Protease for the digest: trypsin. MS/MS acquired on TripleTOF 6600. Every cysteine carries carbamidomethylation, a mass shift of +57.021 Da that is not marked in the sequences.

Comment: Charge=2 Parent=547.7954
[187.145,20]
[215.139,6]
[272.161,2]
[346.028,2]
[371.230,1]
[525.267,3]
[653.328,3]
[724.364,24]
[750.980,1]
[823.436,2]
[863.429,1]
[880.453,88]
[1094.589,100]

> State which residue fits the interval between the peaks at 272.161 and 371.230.
With a residue mass of 99.068, valine (V) matches the gap of 99.069.

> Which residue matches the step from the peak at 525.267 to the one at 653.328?
The gap amounts to 128.061; the matching residue is glutamine (Q) at residue mass 128.059.

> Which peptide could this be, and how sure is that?
* TIGVAQYNTK (prob. 0.99)

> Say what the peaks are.
1094.589: precursor
880.453: y8
724.364: y6
187.145: a2
215.139: b2
525.267: y4
653.328: y5
272.161: b3
823.436: y7
863.429: y8-NH3
371.230: b4

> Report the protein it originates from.
NADH-quinone oxidoreductase subunit C/D (nuoC, Q3KA61), residues 403 to 412.

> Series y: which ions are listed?
y4, y5, y6, y7 and y8.

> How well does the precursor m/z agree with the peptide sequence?
The theoretical m/z is 547.7957, which gives an error of -0.5 ppm.